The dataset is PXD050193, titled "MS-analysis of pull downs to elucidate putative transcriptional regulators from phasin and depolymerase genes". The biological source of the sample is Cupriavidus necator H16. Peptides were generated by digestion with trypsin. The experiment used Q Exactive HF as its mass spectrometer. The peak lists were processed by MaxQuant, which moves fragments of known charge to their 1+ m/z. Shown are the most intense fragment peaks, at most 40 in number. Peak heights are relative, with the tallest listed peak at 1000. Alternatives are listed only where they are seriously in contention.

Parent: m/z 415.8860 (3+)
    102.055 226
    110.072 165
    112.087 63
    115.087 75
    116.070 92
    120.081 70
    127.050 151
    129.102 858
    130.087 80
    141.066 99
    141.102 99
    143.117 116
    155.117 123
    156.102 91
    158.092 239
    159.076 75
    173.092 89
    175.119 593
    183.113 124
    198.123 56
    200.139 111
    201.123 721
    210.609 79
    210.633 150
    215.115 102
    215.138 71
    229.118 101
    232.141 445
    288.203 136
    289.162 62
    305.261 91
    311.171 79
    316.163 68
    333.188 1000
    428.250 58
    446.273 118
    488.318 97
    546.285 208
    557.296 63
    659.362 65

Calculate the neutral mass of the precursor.
1244.636 Da, found by subtracting 1.00728 from the m/z and multiplying the difference by 3.

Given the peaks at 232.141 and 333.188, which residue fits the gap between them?
gap=101.047; residue=threonine (T); residue mass=101.048

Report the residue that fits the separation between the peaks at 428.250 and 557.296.
The separation is 129.046, consistent with glutamate (E) at residue mass 129.043.

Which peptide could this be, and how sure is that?
DIKAEENITGR
Match confidence: near certain

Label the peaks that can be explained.
102.055 immonium E, 112.087 immonium R-NH3, 141.066 internal TG-H2O, 158.092 y1-NH3, 159.076 internal TG, 175.119 y1, 200.139 internal KA, 201.123 a2, 215.115 y2-NH3, 215.138 internal IT, 229.118 b2, 232.141 y2, 316.163 y3-NH3, 333.188 y3, 428.250 b4, 446.273 y4, 557.296 b5

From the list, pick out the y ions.
y1, y2, y3 and y4.

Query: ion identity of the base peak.
The ion y3 accounts for m/z 333.188: the last 3 residues (TGR), charge 1+.